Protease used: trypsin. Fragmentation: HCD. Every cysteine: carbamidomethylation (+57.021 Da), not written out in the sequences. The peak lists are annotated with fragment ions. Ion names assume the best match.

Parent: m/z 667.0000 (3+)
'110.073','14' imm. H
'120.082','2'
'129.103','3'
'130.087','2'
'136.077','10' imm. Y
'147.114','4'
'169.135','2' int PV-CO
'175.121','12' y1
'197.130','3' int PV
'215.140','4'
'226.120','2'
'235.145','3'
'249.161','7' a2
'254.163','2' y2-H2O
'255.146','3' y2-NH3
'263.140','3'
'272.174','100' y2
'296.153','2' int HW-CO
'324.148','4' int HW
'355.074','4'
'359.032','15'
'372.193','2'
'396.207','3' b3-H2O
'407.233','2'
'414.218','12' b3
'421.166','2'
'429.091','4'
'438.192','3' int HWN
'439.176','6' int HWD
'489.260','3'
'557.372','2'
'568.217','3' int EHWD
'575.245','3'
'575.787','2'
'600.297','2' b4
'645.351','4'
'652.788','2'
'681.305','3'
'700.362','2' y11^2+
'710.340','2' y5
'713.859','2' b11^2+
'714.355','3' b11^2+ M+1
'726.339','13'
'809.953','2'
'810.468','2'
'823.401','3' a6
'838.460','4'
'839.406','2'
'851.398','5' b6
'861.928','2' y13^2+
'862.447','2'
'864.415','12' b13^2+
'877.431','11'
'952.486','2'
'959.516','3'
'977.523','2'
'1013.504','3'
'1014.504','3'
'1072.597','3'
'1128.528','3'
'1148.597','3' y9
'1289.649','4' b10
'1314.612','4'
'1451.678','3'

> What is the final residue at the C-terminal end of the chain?
R (arginine).

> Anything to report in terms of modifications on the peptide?
No modification to report.

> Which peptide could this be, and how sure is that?
YIHWNHPVLEHWDPR
Certainty: 99%
Also possible: none found

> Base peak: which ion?
m/z: 272.174 | Ion: y2 | Description: the last 2 residues (PR), charge 1+